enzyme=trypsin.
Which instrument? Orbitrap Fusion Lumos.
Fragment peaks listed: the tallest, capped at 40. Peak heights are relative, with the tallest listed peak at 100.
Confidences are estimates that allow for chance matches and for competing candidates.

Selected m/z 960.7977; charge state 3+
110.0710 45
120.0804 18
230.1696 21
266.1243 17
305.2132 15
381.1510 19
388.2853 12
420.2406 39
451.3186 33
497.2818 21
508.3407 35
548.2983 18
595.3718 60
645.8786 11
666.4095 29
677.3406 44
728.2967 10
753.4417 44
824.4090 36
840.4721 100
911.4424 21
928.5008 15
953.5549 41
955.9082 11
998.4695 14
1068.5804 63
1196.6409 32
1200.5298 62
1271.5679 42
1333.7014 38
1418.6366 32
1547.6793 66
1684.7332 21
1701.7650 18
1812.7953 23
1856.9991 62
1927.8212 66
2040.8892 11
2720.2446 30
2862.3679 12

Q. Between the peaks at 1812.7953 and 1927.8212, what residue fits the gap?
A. Gap of 115.0259 observed, consistent with residue mass 115.0269 for aspartate (D).

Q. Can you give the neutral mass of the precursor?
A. 2879.371 Da, which is the difference m/z − 1.00728 multiplied by 3.

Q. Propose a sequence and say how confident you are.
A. (+304.21)-DQEFSSSDAFEHQDISSASGK(+304.21)
Match confidence: secure

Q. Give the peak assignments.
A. y6 (840.4721); b14 (1927.8212); b11 (1547.6793); y8 (1068.5804); b8 (1200.5298); y3 (595.3718); imm H (110.0710); y5 (753.4417); b3 (677.3406); b9 (1271.5679); y7 (953.5549); b1 (420.2406); y10 (1333.7014); b4 (824.4090); y2 (508.3407); y1 (451.3186); y9 (1196.6409); b10 (1418.6366); y4 (666.4095); b13 (1812.7953); b12 (1684.7332); b5 (911.4424); internal HQD (381.1510); imm F (120.0804); b2 (548.2983); internal HQ (266.1243); whole tag (305.2132); b6 (998.4695); b14-NH3 2+ (955.9082); b15 (2040.8892)

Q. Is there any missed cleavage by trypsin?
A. No, none.

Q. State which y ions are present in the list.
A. y1, y2, y3, y4, y5, y6, y7, y8, y9 and y10.